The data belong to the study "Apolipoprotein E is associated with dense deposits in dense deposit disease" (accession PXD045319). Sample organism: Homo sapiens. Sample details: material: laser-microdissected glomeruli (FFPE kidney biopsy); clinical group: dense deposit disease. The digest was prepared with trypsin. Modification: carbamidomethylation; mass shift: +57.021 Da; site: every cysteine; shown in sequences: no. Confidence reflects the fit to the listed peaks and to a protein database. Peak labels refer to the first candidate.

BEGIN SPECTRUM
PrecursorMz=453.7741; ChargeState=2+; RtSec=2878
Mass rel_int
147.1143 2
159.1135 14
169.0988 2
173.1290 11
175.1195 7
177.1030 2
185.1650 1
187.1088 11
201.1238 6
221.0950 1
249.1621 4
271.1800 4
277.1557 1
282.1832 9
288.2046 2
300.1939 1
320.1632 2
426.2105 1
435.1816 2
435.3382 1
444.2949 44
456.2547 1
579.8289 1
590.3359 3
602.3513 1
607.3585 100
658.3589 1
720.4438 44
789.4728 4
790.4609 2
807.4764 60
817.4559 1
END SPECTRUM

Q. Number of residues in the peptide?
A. It has 8 residues.

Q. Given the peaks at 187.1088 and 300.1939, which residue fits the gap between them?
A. Here the gap is 113.0851, a match for leucine or isoleucine (L/I) with its residue mass of 113.0841.

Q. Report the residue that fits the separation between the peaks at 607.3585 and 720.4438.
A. Measured gap 113.0853 versus residue mass 113.0841: a match to leucine or isoleucine (L/I).

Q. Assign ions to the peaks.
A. y1 175.1195, y2 288.2046, y4 444.2949, y5 607.3585, y6 720.4438, y7 807.4764, b2 187.1088, b3 300.1939, y2-NH3 271.1800, y5-NH3 590.3359, y7-H2O 789.4728, b2-H2O 169.0988, b3-H2O 282.1832, a2 159.1135, internal SI-CO 173.1290, internal SI 201.1238, internal YG 221.0950, internal IY-CO 249.1621, internal IY 277.1557, internal YGV 320.1632

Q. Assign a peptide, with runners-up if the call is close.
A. VSIYGVIR, high

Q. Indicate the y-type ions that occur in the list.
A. y1, y2, y4, y5, y6 and y7.

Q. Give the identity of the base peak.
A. The signal at m/z 607.3585 is annotated y5: the last 5 residues (YGVIR), charge 1+.

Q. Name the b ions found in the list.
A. b2 and b3.